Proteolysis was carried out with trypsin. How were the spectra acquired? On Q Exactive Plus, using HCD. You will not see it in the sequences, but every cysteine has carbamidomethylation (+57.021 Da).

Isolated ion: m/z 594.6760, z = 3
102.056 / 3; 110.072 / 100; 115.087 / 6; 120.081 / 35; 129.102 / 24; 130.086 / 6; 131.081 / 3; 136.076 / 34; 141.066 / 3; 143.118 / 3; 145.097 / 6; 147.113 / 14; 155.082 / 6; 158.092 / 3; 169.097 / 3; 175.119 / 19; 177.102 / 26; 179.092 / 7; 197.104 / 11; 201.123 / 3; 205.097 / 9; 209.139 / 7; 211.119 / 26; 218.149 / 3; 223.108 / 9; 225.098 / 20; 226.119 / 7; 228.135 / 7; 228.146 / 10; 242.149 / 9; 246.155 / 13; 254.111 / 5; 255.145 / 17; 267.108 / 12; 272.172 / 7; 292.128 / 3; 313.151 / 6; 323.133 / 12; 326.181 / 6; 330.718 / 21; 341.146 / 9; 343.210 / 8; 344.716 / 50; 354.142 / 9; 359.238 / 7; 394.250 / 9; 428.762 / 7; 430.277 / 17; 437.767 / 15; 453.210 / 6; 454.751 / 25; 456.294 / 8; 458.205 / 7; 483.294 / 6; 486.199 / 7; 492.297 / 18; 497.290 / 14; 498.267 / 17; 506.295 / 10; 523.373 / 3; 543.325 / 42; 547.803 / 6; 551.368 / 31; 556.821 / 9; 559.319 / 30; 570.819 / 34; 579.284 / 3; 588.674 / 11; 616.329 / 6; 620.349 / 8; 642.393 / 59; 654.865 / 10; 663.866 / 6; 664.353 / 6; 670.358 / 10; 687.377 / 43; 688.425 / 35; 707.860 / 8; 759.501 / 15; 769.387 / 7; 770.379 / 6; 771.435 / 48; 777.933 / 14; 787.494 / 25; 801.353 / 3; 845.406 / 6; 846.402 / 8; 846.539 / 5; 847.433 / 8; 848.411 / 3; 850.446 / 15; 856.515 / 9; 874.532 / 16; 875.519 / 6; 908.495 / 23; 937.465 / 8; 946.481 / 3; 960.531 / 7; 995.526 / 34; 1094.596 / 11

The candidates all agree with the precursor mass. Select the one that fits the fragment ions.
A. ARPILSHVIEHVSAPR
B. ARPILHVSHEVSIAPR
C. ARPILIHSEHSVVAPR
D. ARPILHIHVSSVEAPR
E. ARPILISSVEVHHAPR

Select B (ARPILHVSHEVSIAPR). Looking at matched b and y ions, we get 11 for A, 27 for B, 7 for C, 11 for D and 7 for E.

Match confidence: confident, 99%
Assignments: y1+ (175.119), y2+ (272.172), y3+ (343.210), y4+ (456.294), y5+ (543.325), y6+ (642.393), y7+ (771.435), y8+ (908.495), y8++ (454.751), y9+ (995.526), y9++ (498.267), y10+ (1094.596), y10++ (547.803), y11++ (616.329), y14++ (777.933), b2+ (228.146), b5+ (551.368), b6+ (688.425), b6++ (344.716), b7+ (787.494), b7++ (394.250), b8+ (874.532), b8++ (437.767), b9++ (506.295), b10++ (570.819), b11++ (620.349), b12++ (663.866), y1-NH3+ (158.092), y2-NH3+ (255.145), y3-NH3+ (326.181), y12-NH3++ (664.353), b2-NH3+ (211.119), b8-H2O+ (856.515), b8-H2O++ (428.762), b9-H2O++ (497.290), b12-H2O++ (654.865), a5+ (523.373), a7+ (759.501), precursor-H2O+++ (588.674), int(AP) (169.097), int(SH-CO) (197.104), int(SI) (201.123), int(SH) (225.098), int(HE) (267.108), int(SHE) (354.142), int(VSHE) (453.210), Imm-E (102.056), Imm-H (110.072)